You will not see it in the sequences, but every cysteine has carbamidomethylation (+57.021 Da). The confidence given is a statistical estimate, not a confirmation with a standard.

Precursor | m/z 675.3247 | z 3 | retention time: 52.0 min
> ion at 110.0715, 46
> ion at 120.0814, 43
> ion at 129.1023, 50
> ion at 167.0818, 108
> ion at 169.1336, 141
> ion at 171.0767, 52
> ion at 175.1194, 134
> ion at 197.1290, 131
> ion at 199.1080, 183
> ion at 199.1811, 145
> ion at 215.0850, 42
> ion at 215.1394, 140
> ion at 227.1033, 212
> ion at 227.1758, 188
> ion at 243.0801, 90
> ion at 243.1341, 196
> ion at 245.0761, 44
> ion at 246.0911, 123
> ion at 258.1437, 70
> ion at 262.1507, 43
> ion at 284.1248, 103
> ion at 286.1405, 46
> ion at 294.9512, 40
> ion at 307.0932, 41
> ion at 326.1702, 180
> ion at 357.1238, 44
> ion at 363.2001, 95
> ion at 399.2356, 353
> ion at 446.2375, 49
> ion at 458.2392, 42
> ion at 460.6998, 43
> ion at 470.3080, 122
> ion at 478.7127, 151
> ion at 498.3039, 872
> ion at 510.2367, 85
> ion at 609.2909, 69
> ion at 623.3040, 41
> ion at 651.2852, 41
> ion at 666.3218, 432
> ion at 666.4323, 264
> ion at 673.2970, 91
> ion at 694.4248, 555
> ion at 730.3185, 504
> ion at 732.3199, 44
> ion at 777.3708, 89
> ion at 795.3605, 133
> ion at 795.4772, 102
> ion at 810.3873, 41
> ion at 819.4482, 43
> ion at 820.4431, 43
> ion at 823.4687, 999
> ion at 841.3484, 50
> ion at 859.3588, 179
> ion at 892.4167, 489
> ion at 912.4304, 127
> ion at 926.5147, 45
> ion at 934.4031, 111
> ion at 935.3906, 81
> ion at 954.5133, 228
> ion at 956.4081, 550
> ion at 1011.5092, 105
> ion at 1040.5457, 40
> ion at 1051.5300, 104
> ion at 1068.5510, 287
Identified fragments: 175.12: y1; 262.15: y2; 363.20: y3; 510.24: y4; 673.30: y5; 730.32: y6; 859.36: y7; 956.41: y8; 478.71: y8^2; 399.24: b3; 498.30: b4; 694.42: b6; 823.47: b7; 954.51: b8; 1068.55: b9; 446.24: y4-CH4SO; 666.32: y6-CH4SO; 795.36: y7-CH4SO; 841.35: y7-H2O; 892.42: y8-CH4SO; 1051.53: b9-NH3; 470.31: a4; 666.43: a6; 795.48: a7; 926.51: a8; 169.13: VP-CO internal; 197.13: VP internal; 199.11: PE-CO internal; 215.14: LE-CO internal; 227.10: PE internal; 243.13: LE internal; 246.09: MN internal; 284.12: PEG internal; 326.17: EVP internal
Top hit: RLEVPVEMNPEGYM[Oxidation]TSR (99%)
Mods: oxidation on M14
Error: +1.0 ppm
Bond coverage: 13 of 16
From protein: Basal cell adhesion molecule (BCAM, P50895)
Organism: Homo sapiens
Order taken from the database: R1-E3, P5-V6

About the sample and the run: Sample source (organism): Homo sapiens. The fragments were produced by HCD.